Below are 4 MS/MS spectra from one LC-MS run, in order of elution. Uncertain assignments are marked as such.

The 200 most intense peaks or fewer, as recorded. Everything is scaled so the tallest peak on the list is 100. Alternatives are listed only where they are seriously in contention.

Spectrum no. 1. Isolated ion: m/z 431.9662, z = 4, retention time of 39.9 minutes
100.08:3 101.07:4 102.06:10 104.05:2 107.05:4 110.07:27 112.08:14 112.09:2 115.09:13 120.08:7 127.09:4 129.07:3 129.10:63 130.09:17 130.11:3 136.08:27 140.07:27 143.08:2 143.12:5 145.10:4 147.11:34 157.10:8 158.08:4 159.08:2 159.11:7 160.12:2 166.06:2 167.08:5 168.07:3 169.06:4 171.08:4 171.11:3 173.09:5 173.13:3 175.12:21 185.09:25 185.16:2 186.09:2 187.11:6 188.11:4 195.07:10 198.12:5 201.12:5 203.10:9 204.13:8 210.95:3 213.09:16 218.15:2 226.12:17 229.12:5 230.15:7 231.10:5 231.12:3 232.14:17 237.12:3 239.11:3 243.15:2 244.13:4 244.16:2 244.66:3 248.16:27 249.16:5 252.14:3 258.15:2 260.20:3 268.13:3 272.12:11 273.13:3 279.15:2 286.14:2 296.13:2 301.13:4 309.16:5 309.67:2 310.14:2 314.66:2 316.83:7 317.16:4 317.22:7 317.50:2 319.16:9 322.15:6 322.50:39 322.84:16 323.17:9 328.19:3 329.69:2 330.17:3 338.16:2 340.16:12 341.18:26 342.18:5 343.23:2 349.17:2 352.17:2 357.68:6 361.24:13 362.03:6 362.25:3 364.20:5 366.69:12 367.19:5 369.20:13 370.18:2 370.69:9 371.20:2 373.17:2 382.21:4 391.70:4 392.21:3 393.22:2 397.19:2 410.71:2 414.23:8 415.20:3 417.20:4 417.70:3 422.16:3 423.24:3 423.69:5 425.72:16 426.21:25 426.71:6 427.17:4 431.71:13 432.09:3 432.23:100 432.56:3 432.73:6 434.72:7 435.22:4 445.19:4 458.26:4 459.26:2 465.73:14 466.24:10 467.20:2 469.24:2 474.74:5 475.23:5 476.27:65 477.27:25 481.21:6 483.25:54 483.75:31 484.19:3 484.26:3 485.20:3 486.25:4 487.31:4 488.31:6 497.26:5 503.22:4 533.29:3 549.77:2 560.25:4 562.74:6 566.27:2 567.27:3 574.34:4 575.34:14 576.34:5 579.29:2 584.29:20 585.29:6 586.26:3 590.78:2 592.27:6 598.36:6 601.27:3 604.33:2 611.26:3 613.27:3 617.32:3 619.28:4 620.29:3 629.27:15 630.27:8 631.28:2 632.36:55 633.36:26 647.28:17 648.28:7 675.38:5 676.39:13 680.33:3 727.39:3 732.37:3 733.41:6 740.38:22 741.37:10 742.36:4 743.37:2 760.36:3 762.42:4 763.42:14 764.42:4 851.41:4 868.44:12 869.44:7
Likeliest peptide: TTHYGSLPQK[Formyl]SQHGR [90%]
Calculated monoisotopic mass: 1723.8390 Da
Protein's organism: Mus musculus
Peaks accounted for: 101.07 Q immonium, 110.07 H immonium, 112.09 R-NH3 immonium, 136.08 Y immonium, 175.12 y1, 185.09 b2-H2O, 186.09 b2-H2O isotope, 203.10 b2, 232.14 y2, 258.15 internal GSL, 322.15 b3-H2O, 322.50 y8+++, 322.84 y8+++ isotope, 323.17 y8+++ 2nd isotope, 340.16 b3, 352.17 y3-NH3, 369.20 y3, 370.69 y6++, 371.20 y6++ isotope, 382.21 internal PQK[Formyl], 425.72 y7-H2O++, 426.21 y7-NH3++, 426.71 y7-NH3++ isotope, 434.72 y7++, 435.22 y7++ isotope, 469.24 internal PQK[Formyl]S, 474.74 y8-NH3++, 475.23 a4, 483.25 y8++, 483.75 y8++ isotope, 497.26 y4, 503.22 b4, 560.25 b5, 567.27 y5-NH3, 584.29 y5, 585.29 y5 isotope, 619.28 a6, 620.29 a6 isotope, 629.27 b6-H2O, 630.27 b6-H2O isotope, 647.28 b6, 648.28 b6 isotope, 732.37 a7, 740.38 y6, 742.36 b7-H2O, 760.36 b7, 851.41 y7-NH3, 868.44 y7, 869.44 y7 isotope

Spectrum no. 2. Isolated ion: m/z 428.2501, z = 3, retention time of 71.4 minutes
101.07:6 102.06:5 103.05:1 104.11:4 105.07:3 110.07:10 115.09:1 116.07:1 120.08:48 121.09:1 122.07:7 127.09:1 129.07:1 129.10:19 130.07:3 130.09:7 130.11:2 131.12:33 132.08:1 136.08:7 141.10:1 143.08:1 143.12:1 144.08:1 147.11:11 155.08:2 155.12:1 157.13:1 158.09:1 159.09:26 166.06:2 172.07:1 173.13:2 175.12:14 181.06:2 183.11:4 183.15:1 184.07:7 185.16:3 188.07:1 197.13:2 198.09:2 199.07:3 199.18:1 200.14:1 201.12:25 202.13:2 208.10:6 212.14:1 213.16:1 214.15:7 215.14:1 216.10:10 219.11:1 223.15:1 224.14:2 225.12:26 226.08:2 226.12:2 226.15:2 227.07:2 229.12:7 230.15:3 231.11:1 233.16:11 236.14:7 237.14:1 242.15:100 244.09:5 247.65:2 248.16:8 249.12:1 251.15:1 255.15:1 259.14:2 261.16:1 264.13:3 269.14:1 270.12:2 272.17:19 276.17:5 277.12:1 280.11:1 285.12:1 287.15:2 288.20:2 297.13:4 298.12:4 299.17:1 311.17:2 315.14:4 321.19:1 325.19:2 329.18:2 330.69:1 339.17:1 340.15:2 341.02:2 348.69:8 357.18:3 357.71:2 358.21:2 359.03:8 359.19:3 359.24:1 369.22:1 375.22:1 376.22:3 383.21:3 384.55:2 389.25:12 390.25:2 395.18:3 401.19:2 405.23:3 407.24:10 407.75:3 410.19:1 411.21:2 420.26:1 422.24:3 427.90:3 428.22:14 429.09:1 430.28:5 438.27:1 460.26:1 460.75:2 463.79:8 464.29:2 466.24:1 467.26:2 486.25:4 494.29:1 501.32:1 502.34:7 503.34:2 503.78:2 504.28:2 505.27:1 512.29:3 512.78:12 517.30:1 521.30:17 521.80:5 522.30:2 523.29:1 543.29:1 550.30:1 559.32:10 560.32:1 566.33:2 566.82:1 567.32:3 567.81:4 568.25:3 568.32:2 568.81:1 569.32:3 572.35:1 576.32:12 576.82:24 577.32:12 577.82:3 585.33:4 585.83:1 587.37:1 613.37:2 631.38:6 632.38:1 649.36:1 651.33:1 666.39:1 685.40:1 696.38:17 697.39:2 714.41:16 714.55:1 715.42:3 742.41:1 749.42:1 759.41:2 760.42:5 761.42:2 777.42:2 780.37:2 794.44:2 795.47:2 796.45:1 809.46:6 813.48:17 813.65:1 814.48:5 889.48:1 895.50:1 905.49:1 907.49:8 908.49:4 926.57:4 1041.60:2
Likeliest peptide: LQDLVD[Dehydrated]KLQTK [90%]
Calculated monoisotopic mass: 1281.7293 Da
Protein's organism: Mus musculus
Peaks accounted for: 101.07 Q immonium, 116.07 y2-NH3++, 129.10 y1-H2O, 130.09 y1-NH3, 130.11 y1-H2O isotope, 147.11 y1, 185.16 internal LV-CO, 201.12 internal DL-CO, 202.13 internal DL-CO isotope, 213.16 internal LV, 214.15 a2, 216.10 internal QD-CO, 224.14 b2-H2O, 225.12 b2-NH3, 226.12 internal D[Dehydrated]K, 229.12 internal DL, 230.15 y2-H2O, 242.15 b2, 244.09 internal QD, 248.16 y2, 325.19 internal VD[Dehydrated]K, 329.18 a3, 339.17 b3-H2O, 340.15 b3-NH3, 357.18 b3, 357.71 y6++, 358.21 y3-H2O, 359.19 y3-NH3, 376.22 y3, 407.24 y7++, 407.75 y7++ isotope, 438.27 internal LVD[Dehydrated]K, 463.79 y8++, 464.29 y8++ isotope, 467.26 internal D[Dehydrated]KLQ, 512.29 y9-H2O++, 521.30 y9++, 521.80 y9++ isotope, 576.32 y10-H2O++, 576.82 y10-NH3++, 577.32 y10-NH3++ isotope, 577.82 y10-NH3++ 2nd isotope, 585.33 y10++, 585.83 y10++ isotope, 714.41 y6, 715.42 y6 isotope, 794.44 b7, 795.47 y7-H2O, 796.45 y7-NH3, 813.48 y7, 814.48 y7 isotope, 926.57 y8, 1041.60 y9

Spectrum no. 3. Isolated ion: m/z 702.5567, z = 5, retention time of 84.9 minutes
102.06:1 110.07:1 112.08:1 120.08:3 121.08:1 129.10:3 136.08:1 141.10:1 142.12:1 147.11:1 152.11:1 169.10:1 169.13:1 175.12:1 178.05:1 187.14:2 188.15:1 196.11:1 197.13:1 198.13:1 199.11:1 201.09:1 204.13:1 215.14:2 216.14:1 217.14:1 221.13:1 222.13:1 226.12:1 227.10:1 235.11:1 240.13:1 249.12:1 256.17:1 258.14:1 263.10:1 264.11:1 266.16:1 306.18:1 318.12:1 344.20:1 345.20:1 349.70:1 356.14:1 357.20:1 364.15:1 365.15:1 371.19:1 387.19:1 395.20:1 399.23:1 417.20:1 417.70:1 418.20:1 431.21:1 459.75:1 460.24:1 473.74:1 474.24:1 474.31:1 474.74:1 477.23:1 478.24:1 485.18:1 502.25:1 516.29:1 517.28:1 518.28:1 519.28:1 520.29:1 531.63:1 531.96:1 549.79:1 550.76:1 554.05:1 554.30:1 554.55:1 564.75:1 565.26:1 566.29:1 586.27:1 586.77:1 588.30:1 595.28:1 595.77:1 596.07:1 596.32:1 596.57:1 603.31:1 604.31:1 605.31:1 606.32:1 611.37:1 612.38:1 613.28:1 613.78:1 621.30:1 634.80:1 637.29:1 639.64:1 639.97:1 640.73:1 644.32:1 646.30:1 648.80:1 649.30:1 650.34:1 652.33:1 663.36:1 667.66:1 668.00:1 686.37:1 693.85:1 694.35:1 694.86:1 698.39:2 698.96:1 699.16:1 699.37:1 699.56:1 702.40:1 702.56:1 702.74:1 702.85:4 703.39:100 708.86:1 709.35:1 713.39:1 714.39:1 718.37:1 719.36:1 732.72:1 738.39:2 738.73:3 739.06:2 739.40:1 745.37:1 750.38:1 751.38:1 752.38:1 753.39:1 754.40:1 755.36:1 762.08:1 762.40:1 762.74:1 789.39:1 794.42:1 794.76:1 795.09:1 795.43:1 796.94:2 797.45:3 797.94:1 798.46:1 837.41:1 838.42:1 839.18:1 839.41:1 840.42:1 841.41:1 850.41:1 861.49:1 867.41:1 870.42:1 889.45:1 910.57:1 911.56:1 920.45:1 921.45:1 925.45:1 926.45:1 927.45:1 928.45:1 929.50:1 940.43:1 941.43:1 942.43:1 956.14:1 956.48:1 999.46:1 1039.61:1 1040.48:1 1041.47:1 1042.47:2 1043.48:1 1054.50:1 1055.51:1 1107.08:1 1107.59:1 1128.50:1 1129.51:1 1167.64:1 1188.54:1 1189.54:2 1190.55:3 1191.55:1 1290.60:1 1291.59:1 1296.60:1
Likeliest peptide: KT[Formyl]EEKPEEEPAPEEHKPQSLQELVSHTVVR [30%]; else [Formyl]-KTEEKPEEEPAPEEHKPQSLQELVSHTVVR [10%]; else none of these [60%]
The peaks do not settle the modification site.
Peaks accounted for for the first candidate: 102.06 E immonium, 110.07 H immonium, 175.12 y1, 240.13 b2-H2O, 258.14 b2, 306.18 y5++, 349.70 y6++, 356.14 internal PEE, 371.19 b6++, 387.19 b3, 399.23 y7++, 474.31 y4, 485.18 internal PEEE, 531.63 y14+++, 531.96 y14+++ isotope, 554.30 internal PQSLQ, 564.75 b9++, 565.26 b9++ isotope, 611.37 y5, 613.28 b10++, 613.78 b10++ isotope, 621.30 internal PEEHK, 639.64 b16+++, 644.32 b5, 648.80 b11++, 649.30 b11++ isotope, 698.39 y6, 698.96 precursor-H2O^5, 699.16 precursor-NH3^5, 702.56 precursor^5, 738.39 y19+++, 738.73 y19+++ isotope, 739.06 y19+++ 2nd isotope, 739.40 y19+++ 3rd isotope, 762.08 y20+++, 762.40 y20+++ isotope, 762.74 y20+++ 2nd isotope, 794.42 y21+++, 794.76 y21+++ isotope, 795.09 y21+++ 2nd isotope, 796.94 y14++, 797.45 y7, 870.42 b7, 929.50 y16++, 999.46 b8, 1039.61 y9, 1107.08 y19++, 1107.59 y19++ isotope, 1128.50 b9, 1129.51 b9 isotope, 1167.64 y10, 1291.59 b22-NH3++, 1296.60 b11

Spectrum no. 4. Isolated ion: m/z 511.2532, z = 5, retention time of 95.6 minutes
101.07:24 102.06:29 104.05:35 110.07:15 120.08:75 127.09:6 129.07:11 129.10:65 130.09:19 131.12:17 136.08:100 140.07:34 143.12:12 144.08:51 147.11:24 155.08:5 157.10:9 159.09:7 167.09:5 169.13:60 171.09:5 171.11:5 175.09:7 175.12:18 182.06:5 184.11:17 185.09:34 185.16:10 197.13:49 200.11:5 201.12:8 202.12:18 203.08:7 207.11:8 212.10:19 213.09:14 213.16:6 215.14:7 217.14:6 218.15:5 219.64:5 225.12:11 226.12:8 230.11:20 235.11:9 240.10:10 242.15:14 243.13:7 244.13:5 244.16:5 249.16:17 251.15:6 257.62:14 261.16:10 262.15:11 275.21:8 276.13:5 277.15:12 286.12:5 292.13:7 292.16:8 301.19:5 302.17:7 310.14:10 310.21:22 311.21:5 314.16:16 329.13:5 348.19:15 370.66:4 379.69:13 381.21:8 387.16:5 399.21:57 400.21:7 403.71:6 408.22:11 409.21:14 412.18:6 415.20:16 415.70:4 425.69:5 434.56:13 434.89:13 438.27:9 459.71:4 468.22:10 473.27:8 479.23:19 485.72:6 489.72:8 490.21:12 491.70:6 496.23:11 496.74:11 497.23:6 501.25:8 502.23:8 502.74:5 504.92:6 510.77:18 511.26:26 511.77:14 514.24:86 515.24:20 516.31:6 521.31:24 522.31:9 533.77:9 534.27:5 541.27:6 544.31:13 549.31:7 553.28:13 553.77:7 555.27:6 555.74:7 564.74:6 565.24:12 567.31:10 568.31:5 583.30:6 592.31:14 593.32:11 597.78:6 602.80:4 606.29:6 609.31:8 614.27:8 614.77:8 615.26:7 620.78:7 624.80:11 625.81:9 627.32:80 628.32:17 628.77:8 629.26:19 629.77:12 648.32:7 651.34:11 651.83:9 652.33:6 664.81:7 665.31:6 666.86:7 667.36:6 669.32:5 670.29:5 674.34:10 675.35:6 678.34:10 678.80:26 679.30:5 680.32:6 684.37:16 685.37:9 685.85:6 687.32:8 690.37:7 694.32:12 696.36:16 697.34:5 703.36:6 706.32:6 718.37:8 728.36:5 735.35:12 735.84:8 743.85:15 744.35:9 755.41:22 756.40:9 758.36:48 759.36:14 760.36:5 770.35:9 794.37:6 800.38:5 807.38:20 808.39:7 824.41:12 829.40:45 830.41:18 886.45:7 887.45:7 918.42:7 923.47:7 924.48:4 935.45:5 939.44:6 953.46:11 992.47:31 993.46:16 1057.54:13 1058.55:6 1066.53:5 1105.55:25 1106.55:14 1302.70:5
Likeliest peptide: LQQFFNH[Carbamidomethyl]HMFVLEQEEYKK [30%]; else LQQFFNHH[Carbamidomethyl]MFVLEQEEYKK [30%]; else LQQFFNHHM[Carbamidomethyl]FVLEQEEYKK [10%]; else none of these [30%]
The peaks do not settle the modification site.
Peaks accounted for for the first candidate: 101.07 Q immonium, 102.06 E immonium, 104.05 M immonium, 110.07 H immonium, 120.08 F immonium, 129.10 y1-H2O, 130.09 y1-NH3, 136.08 Y immonium, 147.11 y1, 219.64 y3++, 225.12 b2-NH3, 242.15 b2, 275.21 y2, 403.71 y6-H2O++, 438.27 y3, 468.22 y7-H2O++, 515.24 internal HMFV, 533.77 y8++, 549.31 y4-H2O, 555.27 b8++, 567.31 y4, 568.31 y4 isotope, 583.30 y9++, 620.78 b9++, 648.32 y10-NH3++, 678.34 y5-H2O, 694.32 b10++, 696.36 y5, 728.36 y16+++, 735.35 b11-NH3++, 743.85 b11++, 744.35 b11++ isotope, 800.38 b12++, 807.38 y6-NH3, 808.39 y6-NH3 isotope, 824.41 y6, 935.45 y7-H2O, 953.46 y7, 1066.53 y8

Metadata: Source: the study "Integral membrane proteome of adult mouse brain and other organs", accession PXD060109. Species of origin: Mus musculus. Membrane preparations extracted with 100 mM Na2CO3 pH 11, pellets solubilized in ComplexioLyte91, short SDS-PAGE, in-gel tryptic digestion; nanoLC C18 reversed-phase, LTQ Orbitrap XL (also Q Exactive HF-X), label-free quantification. Protein cleavage by trypsin.